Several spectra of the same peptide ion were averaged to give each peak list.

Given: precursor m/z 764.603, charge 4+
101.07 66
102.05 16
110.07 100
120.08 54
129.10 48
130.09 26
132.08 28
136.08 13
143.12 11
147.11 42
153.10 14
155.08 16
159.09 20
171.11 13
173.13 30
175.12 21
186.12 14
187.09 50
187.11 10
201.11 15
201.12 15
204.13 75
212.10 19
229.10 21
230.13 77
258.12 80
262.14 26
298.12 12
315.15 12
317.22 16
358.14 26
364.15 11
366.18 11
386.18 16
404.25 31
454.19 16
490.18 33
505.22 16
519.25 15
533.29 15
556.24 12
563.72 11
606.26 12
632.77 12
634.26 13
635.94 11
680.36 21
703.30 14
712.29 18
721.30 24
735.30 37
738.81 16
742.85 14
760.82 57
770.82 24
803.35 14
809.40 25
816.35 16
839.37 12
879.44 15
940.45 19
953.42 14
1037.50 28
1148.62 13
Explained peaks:
147.11  y1
204.13  y2
317.22  y3
404.25  y4
533.29  y5
680.36  y6
809.40  y7
940.45  y8
1037.50  y9
519.25  y9(2+)
258.12  b2
386.18  b3
953.42  b18(2+)
129.10  y1-H2O
130.09  y1-NH3
186.12  y2-H2O
187.11  y2-NH3
230.13  a2
143.12  int. IG-CO
155.08  int. PG
171.11  int. IG
173.13  int. SI-CO
201.11  int. PM-CO
201.12  int. SI
212.10  int. PGG
229.10  int. PM
315.15  int. WQ
358.14  int. PME
364.15  int. FES
366.18  int. HLD
505.22  int. PMEF
634.26  int. PMEFE
721.30  int. PMEFES
101.07  imm Q
102.05  imm E
110.07  imm H
120.08  imm F
159.09  imm W
Peptide call: AWQPGGAGTDFLTEAHLDLPMEFESIGK + a potassium ion in place of a proton (+37.956 Da) (site open)
Probability correct: 90%
Organism: Escherichia coli

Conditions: The origin of the sample is Escherichia coli. Precursors were fragmented using HCD.